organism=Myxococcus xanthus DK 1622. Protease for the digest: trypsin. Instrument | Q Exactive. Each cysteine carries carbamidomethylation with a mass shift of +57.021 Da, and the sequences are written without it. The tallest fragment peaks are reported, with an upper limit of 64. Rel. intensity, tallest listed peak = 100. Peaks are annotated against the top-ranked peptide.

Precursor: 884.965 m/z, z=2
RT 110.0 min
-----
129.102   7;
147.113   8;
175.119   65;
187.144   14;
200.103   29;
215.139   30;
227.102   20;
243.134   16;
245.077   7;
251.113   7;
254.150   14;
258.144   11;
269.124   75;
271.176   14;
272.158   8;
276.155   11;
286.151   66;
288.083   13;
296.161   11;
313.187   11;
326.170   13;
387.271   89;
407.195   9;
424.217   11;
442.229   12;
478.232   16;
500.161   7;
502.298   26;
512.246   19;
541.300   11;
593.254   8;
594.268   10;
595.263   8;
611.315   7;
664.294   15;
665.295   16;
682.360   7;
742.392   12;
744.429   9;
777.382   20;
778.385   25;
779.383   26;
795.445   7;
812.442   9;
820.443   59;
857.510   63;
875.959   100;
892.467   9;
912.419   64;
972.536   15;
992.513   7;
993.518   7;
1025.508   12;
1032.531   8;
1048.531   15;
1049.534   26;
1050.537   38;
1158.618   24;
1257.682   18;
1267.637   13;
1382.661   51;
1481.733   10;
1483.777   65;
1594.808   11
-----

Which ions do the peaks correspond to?
875.959 precursor-H2O++, 387.271 y3, 269.124 b2-NH3, 286.151 b2, 1483.777 y12, 175.119 y1, 912.419 b7, 857.510 y7, 820.443 y13++, 1382.661 b11, 215.139 internal LE-CO, 779.383 b6-H2O, 502.298 y4, 1158.618 y9, 227.102 internal PE, 512.246 b4, 1257.682 y10, 243.134 internal LE, 972.536 y8, 271.176 y2-NH3, 1267.637 b10, 326.170 internal PEV, 742.392 y12++, 1025.508 b8, 1594.808 b13, 1481.733 b12, 744.429 y6, 611.315 b5, 245.077 internal ED

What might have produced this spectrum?
ERPEVWDILEDVIR
Conf.: 99%